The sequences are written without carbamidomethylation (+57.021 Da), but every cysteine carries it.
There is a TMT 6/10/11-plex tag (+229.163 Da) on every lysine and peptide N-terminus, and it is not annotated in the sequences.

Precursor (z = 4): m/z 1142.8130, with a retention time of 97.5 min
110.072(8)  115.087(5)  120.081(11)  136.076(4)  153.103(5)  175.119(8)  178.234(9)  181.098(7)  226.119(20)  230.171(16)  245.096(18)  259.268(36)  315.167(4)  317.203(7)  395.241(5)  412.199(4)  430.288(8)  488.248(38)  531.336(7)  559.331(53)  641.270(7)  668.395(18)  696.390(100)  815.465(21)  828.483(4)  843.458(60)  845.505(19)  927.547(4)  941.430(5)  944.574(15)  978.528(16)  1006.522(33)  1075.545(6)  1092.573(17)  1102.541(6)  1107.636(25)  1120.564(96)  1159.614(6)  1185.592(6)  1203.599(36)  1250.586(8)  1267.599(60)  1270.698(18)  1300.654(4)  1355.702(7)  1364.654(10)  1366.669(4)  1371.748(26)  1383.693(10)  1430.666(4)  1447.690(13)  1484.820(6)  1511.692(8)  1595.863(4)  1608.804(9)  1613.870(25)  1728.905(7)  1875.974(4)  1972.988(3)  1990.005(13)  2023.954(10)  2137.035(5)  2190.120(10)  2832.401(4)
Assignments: 110.072 -> imm(H); 120.081 -> imm(F); 136.076 -> imm(Y); 175.119 -> y1; 226.119 -> int. PQ; 230.171 -> tag ion; 245.096 -> int. M[Oxidation]P; 315.167 -> int. LNS; 317.203 -> b1; 412.199 -> int. PQW; 430.288 -> b2; 488.248 -> y4; 531.336 -> a3; 559.331 -> b3; 641.270 -> int. PQWGGD; 668.395 -> a4; 696.390 -> b4; 815.465 -> a5; 828.483 -> y5-NH3; 843.458 -> b5; 845.505 -> y5; 927.547 -> y6-NH3; 944.574 -> y6; 978.528 -> a6; 1006.522 -> b6; 1092.573 -> a7; 1107.636 -> y7; 1120.564 -> b7; 1203.599 -> b8-CH4SO; 1267.599 -> b8; 1270.698 -> y8; 1300.654 -> b9-CH4SO; 1364.654 -> b9; 1371.748 -> y9; 1447.690 -> b10-CH4SO; 1511.692 -> b10; 1595.863 -> y11-H2O; 1613.870 -> y11; 1728.905 -> y12; 1875.974 -> y13; 1972.988 -> y14-NH3; 1990.005 -> y14; 2190.120 -> y16; 2832.401 -> y22
Possible peptides:
1. SLEHFYNM[Oxidation]PM[Oxidation]PQWGGDLNSLNFDEITYYVKPSER 0.90
PTMs: oxidation on M8 and oxidation on M10
Theoretical neutral mass: 4567.1870 Da
Error: +7.8 ppm
Taxon: Bacillus subtilis
Neutral mass: 4567.223 Da

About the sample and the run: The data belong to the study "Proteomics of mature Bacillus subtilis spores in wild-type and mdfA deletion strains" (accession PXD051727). Species of origin: Bacillus subtilis PY79. Conditions of this sample: strain: PY79; material: mature spores; extract: high pH reversed-phase peptide fraction; fraction: 6. Enzymatic digestion was performed using trypsin. MS/MS acquired on Orbitrap Fusion.